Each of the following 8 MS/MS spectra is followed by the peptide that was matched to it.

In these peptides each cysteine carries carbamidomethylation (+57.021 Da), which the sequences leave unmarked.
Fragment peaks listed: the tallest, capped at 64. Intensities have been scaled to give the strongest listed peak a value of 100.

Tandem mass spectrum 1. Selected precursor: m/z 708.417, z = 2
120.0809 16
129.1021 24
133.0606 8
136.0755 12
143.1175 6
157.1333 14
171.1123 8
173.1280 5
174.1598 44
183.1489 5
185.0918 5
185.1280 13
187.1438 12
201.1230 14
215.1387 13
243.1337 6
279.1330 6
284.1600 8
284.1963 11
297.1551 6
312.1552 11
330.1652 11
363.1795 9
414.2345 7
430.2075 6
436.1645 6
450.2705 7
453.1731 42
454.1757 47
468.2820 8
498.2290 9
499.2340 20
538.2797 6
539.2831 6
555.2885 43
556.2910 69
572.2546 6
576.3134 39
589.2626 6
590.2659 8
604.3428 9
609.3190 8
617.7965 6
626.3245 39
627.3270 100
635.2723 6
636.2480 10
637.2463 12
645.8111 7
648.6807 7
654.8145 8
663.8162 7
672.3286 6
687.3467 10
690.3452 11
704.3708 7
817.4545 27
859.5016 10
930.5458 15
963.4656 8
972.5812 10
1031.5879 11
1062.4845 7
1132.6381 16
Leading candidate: AIVTTIIQPFNAK 0.99
Modifications: none
Elemental formula: C66H110N16O18
Monoisotopic mass: 1414.8184 Da
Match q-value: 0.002
Residues whose order the peaks leave open: A1-I2, P9-K13
Ions assigned:
y5	576.3134
y6 +Q	704.3708
y7 +I	817.4545
y8 +I	930.5458
y9 +T	1031.5879
y10 +T	1132.6381
b2 +AI	185.1280
b3 +V	284.1963
y1-H2O	129.1021
y2-NH3	201.1230
y6-NH3	687.3467
b5-H2O	468.2820
a2	157.1333
int. PFNA	430.2075
imm F	120.0809

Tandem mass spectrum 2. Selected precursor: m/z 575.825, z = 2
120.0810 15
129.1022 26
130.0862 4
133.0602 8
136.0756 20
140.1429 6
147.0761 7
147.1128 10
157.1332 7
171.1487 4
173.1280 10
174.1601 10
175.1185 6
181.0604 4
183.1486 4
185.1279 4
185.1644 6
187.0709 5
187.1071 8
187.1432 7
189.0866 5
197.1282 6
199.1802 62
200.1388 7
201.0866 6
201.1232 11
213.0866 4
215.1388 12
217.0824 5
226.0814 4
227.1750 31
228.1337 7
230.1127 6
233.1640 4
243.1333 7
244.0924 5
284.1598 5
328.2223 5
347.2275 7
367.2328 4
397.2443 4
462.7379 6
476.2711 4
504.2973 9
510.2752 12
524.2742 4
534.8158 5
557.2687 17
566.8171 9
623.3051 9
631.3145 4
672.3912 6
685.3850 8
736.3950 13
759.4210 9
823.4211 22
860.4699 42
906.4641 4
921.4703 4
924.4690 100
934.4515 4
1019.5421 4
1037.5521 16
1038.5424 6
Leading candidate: ILTSLM(+15.99)ESLK 0.99
Modifications: oxidation on M6
Elemental formula: C50H91N11O17S
Monoisotopic mass: 1149.6315 Da
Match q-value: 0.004
Residues whose order the peaks leave open: S8-L9
Ions assigned:
y1 +K	147.1128
y3 +SL	347.2275
y4 +E	476.2711
y5 +M(+15.99)	623.3051
y6 +L	736.3950
y7 +S	823.4211
y8 +T	924.4690
y8++	462.7379
y9 +L	1037.5521
b2 +IL	227.1750
b3 +T	328.2223
y1-H2O	129.1022
y1-NH3	130.0862
y6-CH4SO	672.3912
y7-CH4SO	759.4210
y8-CH4SO	860.4699
y8-H2O	906.4641
y9-H2O	1019.5421
y9-H2O++	510.2752
b4-H2O	397.2443
a2	199.1802
prec-H2O++	566.8171
int. SL-CO	173.1280
int. LT-CO	187.1432
int. TS	189.0866
int. LT-H2O	197.1282
int. SL	201.1232
int. LT	215.1388
int. ES	217.0824

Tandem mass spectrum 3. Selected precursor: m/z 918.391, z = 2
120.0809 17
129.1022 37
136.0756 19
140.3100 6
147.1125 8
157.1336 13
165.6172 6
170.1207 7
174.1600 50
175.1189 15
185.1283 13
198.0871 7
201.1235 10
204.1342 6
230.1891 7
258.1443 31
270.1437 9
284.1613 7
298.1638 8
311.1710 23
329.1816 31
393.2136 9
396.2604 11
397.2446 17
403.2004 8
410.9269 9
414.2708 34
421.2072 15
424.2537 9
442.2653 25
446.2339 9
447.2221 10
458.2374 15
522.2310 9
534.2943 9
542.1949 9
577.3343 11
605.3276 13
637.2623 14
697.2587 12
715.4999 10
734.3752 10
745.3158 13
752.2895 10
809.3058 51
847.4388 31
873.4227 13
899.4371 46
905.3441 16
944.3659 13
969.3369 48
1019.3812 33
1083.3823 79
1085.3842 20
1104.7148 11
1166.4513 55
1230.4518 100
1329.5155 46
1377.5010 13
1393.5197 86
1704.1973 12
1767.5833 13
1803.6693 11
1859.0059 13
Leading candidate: LASGLYFNCGDDEM(+15.99)AR isolated at M+1 0.99
Modifications: oxidation on M14
Elemental formula: C76H115N21O28S2
Monoisotopic mass: 1833.7662 Da
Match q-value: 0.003
Residues whose order the peaks leave open: L1-A2, S3-G4, E13-A15
Ions assigned:
y1 +R	175.1189
y4 +EM(+15.99)A	522.2310
y5 +D	637.2623
y6 +D	752.2895
y7 +G	809.3058
y8 +C	969.3369
y9 +N	1083.3823
y9++	542.1949
y10 +F	1230.4518
y11 +Y	1393.5197
y11++	697.2587
b2 +LA	185.1283
b4 +SG	329.1816
b5 +L	442.2653
b6 +Y	605.3276
y4-CH4SO	458.2374
y7-CH4SO	745.3158
y8-CH4SO	905.3441
y9-CH4SO	1019.3812
y10-CH4SO	1166.4513
y11-CH4SO	1329.5155
b4-H2O	311.1710
b5-H2O	424.2537
a2	157.1336
a5	414.2708
a6	577.3343
int. SGL	258.1443
int. SGLY	421.2072
imm F	120.0809
imm Y	136.0756

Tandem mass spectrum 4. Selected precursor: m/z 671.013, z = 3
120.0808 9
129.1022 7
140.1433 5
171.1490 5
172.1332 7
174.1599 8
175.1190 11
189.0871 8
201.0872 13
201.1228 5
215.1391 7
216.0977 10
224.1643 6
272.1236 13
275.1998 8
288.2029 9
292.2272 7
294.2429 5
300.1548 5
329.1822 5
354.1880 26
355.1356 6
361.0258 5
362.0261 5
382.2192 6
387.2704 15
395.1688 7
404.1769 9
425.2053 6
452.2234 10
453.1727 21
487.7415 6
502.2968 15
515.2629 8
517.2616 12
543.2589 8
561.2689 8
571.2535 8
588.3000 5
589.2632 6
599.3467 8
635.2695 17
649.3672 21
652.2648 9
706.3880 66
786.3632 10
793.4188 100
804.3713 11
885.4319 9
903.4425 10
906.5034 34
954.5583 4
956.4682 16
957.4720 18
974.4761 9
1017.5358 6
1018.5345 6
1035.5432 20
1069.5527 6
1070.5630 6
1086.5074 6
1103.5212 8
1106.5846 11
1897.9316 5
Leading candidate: TSSQIASEVAELSGFDVIR isolated at M+2 0.99
Modifications: none
Elemental formula: C86H141N23O32
Monoisotopic mass: 2008.0113 Da
Residues whose order the peaks leave open: T1-S2, S3-Q4, S7-E8
Ions assigned:
y1 +R	175.1190
y2 +I	288.2029
y3 +V	387.2704
y4 +D	502.2968
y5 +F	649.3672
y6 +G	706.3880
y7 +S	793.4188
y8 +L	906.5034
y9 +E	1035.5432
y10 +A	1106.5846
b2 +TS	189.0871
b4 +SQ	404.1769
b5 +I	517.2616
b6 +A	588.3000
b8 +SE	804.3713
b9 +V	903.4425
b10 +A	974.4761
b11 +E	1103.5212
y9-H2O	1017.5358
b8-H2O	786.3632
b9-H2O	885.4319
b10-H2O	956.4682
int. AE	201.0872
int. LS	201.1228
int. SQ	216.0977
int. EVA	300.1548
int. SQI	329.1822
imm F	120.0808
b10-H2O isotope	957.4720
y9-H2O isotope	1018.5345

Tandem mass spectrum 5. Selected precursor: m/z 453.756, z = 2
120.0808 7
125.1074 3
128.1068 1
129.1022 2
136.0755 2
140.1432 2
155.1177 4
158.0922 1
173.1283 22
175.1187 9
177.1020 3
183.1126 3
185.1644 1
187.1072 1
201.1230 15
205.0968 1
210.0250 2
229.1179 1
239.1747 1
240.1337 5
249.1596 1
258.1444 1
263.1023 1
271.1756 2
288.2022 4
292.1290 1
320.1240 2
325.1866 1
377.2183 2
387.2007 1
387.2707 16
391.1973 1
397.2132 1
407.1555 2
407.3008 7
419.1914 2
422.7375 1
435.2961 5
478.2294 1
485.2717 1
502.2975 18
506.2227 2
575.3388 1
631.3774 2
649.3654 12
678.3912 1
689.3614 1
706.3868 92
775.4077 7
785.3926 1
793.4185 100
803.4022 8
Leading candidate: LSGFDVIR 0.99
Modifications: none
Elemental formula: C41H67N11O12
Monoisotopic mass: 905.4971 Da
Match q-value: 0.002
Residues whose order the peaks leave open: none
Ions assigned:
y1 +R	175.1187
y2 +I	288.2022
y3 +V	387.2707
y4 +D	502.2975
y5 +F	649.3654
y5++	325.1866
y6 +G	706.3868
y7 +S	793.4185
y7++	397.2132
b2 +LS	201.1230
b3 +G	258.1444
y1-NH3	158.0922
y2-NH3	271.1756
y4-NH3	485.2717
y6-NH3	689.3614
y7-H2O	775.4077
b2-H2O	183.1126
b3-H2O	240.1337
b4-H2O	387.2007
a2	173.1283
int. GF-CO	177.1020
int. GF	205.0968
int. FD	263.1023
int. SGF	292.1290
int. GFD	320.1240
int. SGFD	407.1555
int. GFDV	419.1914
imm F	120.0808

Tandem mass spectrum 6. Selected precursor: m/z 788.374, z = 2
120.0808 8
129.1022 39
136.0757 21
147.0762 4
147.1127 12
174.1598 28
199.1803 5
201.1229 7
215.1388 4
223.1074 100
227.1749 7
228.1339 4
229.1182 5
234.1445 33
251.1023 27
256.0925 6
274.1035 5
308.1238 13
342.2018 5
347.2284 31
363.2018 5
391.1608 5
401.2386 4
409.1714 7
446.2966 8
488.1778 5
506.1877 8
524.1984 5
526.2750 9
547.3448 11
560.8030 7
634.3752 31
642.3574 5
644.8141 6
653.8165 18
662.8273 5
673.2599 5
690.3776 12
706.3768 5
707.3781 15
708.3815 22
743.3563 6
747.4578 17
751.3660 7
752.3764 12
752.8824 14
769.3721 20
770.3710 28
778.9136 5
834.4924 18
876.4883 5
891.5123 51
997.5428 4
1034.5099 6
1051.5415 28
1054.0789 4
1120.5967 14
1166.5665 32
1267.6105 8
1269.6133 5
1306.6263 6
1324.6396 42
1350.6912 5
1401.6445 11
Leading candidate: SYGTDCGSLSTVLSK isolated at M+1 0.99
Modifications: only the fixed ones
Elemental formula: C65H107N17O26S
Monoisotopic mass: 1573.7294 Da
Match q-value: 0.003
Residues whose order the peaks leave open: S1-Y2
Ions assigned:
y1 +K	147.1127
y2 +S	234.1445
y3 +L	347.2284
y4 +V	446.2966
y5 +T	547.3448
y6 +S	634.3752
y7 +L	747.4578
y8 +S	834.4924
y9 +G	891.5123
y10 +C	1051.5415
y10++	526.2750
y11 +D	1166.5665
y12 +T	1267.6105
y13 +G	1324.6396
y13++	662.8273
b2 +SY	251.1023
b3 +G	308.1238
b4 +T	409.1714
b5 +D	524.1984
y1-H2O	129.1022
y10-NH3	1034.5099
y13-H2O	1306.6263
y13-H2O++	653.8165
b4-H2O	391.1608
b5-H2O	506.1877
a2	223.1074
int. SL	201.1229
int. GTD-H2O	256.0925
int. GTD	274.1035
int. LSTV	401.2386
imm Y	136.0757

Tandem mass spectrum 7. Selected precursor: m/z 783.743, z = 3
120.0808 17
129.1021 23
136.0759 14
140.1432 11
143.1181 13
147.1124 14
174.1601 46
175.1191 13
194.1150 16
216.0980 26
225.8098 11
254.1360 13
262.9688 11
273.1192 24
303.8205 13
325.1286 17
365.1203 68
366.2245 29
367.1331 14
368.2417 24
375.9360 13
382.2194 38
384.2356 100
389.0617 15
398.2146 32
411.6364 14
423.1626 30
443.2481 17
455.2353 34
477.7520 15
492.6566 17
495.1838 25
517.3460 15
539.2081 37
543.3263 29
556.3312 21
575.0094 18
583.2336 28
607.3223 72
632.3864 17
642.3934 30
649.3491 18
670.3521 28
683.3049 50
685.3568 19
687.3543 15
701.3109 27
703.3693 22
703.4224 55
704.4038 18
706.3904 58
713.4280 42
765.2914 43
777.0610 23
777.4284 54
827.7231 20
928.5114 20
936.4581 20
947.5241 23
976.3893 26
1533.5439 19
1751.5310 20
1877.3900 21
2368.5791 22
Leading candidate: NTGLTTLLEAADNSGLAVSVVM(+15.99)R isolated at M+1 0.90
Modifications: oxidation on M22
Elemental formula: C98H170N28O36S
Monoisotopic mass: 2347.2053 Da
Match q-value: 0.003
Residues whose order the peaks leave open: N1-T2, L4-L16, S19-M22
Ions assigned:
y1 +R	175.1191
y5	607.3223
y6 +V	706.3904
y7 +A	777.4284
b2 +NT	216.0980
b3 +G	273.1192
y5-CH4SO	543.3263
y6-CH4SO	642.3934
y7-CH4SO	713.4280

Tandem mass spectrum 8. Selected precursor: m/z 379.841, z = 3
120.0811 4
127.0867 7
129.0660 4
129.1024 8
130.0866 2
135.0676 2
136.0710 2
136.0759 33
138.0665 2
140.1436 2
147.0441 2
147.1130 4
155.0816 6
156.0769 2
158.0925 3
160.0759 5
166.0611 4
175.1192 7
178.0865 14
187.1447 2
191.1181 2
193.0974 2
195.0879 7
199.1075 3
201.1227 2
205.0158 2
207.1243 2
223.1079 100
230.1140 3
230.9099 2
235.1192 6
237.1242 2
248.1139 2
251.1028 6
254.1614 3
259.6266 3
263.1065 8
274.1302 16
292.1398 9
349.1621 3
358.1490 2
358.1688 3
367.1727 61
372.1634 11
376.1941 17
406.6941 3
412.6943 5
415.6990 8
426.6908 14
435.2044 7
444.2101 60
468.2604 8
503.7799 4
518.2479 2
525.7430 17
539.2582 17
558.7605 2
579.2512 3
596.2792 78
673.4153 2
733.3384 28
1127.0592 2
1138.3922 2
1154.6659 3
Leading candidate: SYGPHGYGSGR 0.99
Modifications: none
Elemental formula: C49H68N16O16
Monoisotopic mass: 1136.4999 Da
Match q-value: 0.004
Residues whose order the peaks leave open: G8-G10
Ions assigned:
y1 +R	175.1192
y4 +GSG	376.1941
y5 +Y	539.2582
y6 +G	596.2792
y7 +H	733.3384
y7++	367.1727
y8++ +P	415.6990
y9++ +G	444.2101
y10++ +Y	525.7430
b2 +SY	251.1028
y1-NH3	158.0925
y6-NH3	579.2512
y7-H2O++	358.1688
y8-H2O++	406.6941
y9-H2O++	435.2044
a2	223.1079
int. GP-CO	127.0867
int. GP	155.0816
int. HG	195.0879
int. PH-CO	207.1243
int. PH	235.1192
int. GPH	292.1398
int. GPHG	349.1621
int. HGY	358.1490
imm Y	136.0759

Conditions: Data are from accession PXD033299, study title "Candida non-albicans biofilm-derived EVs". Taxonomy: Lodderomyces parapsilosis CDC317. The study characterises extracellular vesicles released by biofilms of three non-albicans Candida species, including their size and protein cargo and their effects on macrophage-like cells and antifungal resistance. This dataset holds the proteome of EVs from a 48 h Candida parapsilosis biofilm grown in RPMI 1640. Sample conditions: strain: CDC 317 (ATCC MYA-4646); material: biofilm-derived extracellular vesicles; medium: RPMI 1640; time: 48 h biofilm; setting: biofilm in roller bottles, 37 °C. The digest was prepared with trypsin. Acquired on Q Exactive.